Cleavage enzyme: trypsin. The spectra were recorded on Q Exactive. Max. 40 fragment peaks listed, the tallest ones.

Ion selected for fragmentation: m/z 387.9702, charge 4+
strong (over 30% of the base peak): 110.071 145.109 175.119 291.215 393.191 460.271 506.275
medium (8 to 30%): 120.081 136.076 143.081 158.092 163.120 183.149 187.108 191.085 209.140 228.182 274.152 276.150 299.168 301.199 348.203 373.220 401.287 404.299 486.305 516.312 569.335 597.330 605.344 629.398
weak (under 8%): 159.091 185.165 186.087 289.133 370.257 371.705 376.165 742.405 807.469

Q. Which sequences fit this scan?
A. [+144.1021]-MLAHPLHVISMR
Confidence in the match: 99%
Alternatives: n/a

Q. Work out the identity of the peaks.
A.
110.071 imm H
145.109 intact tag
158.092 y1-NH3+
175.119 y1+
276.150 b1+
289.133 y2-NH3+
299.168 b4++
348.203 HPL internal
371.705 y6++
376.165 y3-NH3+
393.191 y3+
460.271 b3+
506.275 y4+
569.335 a4+
597.330 b4+
605.344 y5+
742.405 y6+
807.469 b6+

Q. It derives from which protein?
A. Mitochondrial carrier homolog 1 (Mtch1, Q791T5), residues 210 to 221.

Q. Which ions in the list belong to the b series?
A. b1, b3, b4 and b6.